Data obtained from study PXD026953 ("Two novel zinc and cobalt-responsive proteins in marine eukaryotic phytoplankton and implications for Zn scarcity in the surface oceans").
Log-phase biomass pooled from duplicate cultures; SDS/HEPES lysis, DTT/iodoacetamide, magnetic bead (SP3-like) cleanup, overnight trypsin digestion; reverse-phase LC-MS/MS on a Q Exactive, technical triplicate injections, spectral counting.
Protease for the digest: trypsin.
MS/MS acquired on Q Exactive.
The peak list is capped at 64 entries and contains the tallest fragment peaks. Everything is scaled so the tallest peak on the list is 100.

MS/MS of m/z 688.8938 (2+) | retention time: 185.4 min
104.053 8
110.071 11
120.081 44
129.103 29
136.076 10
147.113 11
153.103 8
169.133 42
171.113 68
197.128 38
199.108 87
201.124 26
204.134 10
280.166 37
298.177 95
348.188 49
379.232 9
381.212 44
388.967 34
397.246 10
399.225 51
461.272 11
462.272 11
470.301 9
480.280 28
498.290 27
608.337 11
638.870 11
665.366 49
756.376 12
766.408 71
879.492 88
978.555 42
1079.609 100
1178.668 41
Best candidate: TPVTVLTGFLGSGK
ID confidence: confident, 99%
Modified residues: none
Formula: C63H105N15O19
Error: +1.4 ppm
Matched intensity: 90%
Protein match: CobW C-terminal domain-containing protein (THAPSDRAFT_3054, B8BW41)
Precursor neutral mass: 1375.773 Da
Fragment ions: y1+ 147.113, y2+ 204.134, y4+ 348.188, y5+ 461.272, y6+ 608.337, y7+ 665.366, y8+ 766.408, y9+ 879.492, y10+ 978.555, y11+ 1079.609, y12+ 1178.668, b2+ 199.108, b3+ 298.177, b4+ 399.225, b5+ 498.290, y1-H2O+ 129.103, b3-H2O+ 280.166, b4-H2O+ 381.212, b5-H2O+ 480.280, a2+ 171.113, int PV-CO 169.133, int PV 197.128, int VT 201.124, int PVTV 397.246, imm(F) 120.081